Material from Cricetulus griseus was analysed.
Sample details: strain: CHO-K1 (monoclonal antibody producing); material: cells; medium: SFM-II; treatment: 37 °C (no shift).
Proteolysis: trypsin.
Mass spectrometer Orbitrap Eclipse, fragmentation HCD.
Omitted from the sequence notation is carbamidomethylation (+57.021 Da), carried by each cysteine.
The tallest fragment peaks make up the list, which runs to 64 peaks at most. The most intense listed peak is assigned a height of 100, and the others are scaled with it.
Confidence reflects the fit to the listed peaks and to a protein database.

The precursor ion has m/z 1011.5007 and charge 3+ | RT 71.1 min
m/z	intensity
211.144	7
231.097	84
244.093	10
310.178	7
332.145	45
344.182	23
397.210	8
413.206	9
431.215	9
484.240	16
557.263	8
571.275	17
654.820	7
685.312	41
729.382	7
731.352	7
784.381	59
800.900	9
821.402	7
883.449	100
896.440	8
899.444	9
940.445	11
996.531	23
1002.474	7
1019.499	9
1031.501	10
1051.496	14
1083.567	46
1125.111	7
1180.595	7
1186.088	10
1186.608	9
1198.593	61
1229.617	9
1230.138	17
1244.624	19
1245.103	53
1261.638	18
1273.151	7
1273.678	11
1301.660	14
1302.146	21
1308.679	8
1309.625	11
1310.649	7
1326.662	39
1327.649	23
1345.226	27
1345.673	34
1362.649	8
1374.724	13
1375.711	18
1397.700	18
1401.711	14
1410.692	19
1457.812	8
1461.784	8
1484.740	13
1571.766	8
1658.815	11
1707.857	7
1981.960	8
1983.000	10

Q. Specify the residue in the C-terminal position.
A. The residue is lysine (K).

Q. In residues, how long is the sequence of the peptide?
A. It contains 30 residues.

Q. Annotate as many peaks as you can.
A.
PI internal: 211.144
b2: 231.097
QD internal: 244.093
y2: 310.178
b3: 344.182
y3: 397.210
b4-H2O: 413.206
b4: 431.215
y4: 484.240
b6-H2O: 557.263
y5: 571.275
y12-H2O++: 654.820
y6: 685.312
y7: 784.381
y16-NH3++: 821.402
y8: 883.449
y9: 996.531
b11: 1051.496
y10: 1083.567
y11-H2O: 1180.595
y23++: 1186.088
y11: 1198.593
y24++: 1229.617
b13-NH3: 1244.624
b13: 1261.638
y25++: 1273.151
y26++: 1301.660
y12-NH3: 1309.625
y12: 1326.662
b14: 1374.724
y13: 1397.700
y28++: 1401.711
y14: 1484.740
y15: 1571.766
y16: 1658.815

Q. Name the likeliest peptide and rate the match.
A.
1) TELSGSSSSSKPILSSSAQDSIVVNSSSYK (firm)

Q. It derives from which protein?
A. Nuclear pore complex protein Nup153 (Nup153, A0A8C2MQX2), residues 554 to 583 (shared; other genes: 1).

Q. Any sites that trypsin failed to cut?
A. No missed sites.

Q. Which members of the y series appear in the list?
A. y2, y3, y4, y5, y6, y7, y8, y9, y10, y11, y12, y13, y14, y15, y16, y23, y24, y25, y26 and y28.

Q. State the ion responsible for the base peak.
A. Identity of m/z 883.449: y8 - the last 8 residues (VVNSSSYK), charge 1+.